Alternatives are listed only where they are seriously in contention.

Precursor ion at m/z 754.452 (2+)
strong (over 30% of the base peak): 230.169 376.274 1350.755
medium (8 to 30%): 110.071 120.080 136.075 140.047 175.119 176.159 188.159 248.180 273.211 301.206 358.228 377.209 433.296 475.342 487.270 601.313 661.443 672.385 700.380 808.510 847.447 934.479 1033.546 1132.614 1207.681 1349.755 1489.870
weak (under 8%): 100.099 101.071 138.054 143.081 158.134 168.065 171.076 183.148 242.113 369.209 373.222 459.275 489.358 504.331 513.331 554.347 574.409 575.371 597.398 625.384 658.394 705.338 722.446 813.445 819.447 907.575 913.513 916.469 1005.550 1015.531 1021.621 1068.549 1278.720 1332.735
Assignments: [(120.08, "immonium F"), (230.17, "cleaved tag"), (273.21, "a(1)"), (301.21, "b(1)"), (358.23, "b(2)"), (376.27, "y(1)"), (459.28, "a(3)"), (475.34, "y(2)"), (487.27, "b(3)"), (574.41, "y(3)"), (601.31, "b(4)"), (661.44, "y(4)"), (672.39, "a(5)"), (700.38, "b(5)"), (808.51, "y(5)"), (847.45, "b(6)"), (907.58, "y(6)"), (916.47, "b(7)-H2O"), (934.48, "b(7)"), (1005.55, "a(8)"), (1015.53, "b(8)-H2O"), (1021.62, "y(7)"), (1033.55, "b(8)"), (1132.61, "b(9)"), (1207.68, "y(9)")]
Call: (tmt)-AGENVFSVVK(tmt) (confident)
Mods: a TMT 6/10/11-plex tag on the N-terminus and a TMT 6/10/11-plex tag on K10
Molecular formula: C63[13C]8H116N14[15N]2O19
Theoretical neutral mass: 1506.8812 Da
Share of listed intensity explained: 58%
Cleavages seen: 9 of 9
Protein's organism: Nematostella vectensis
Measured neutral mass: 1506.889 Da
Order not shown by the fragments: none

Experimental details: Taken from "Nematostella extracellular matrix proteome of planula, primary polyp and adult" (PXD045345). Source organism: Nematostella vectensis. The sample: material: decellularized mesoglea (extracellular matrix). Proteins were proteolysed with trypsin. Instrument | Q Exactive.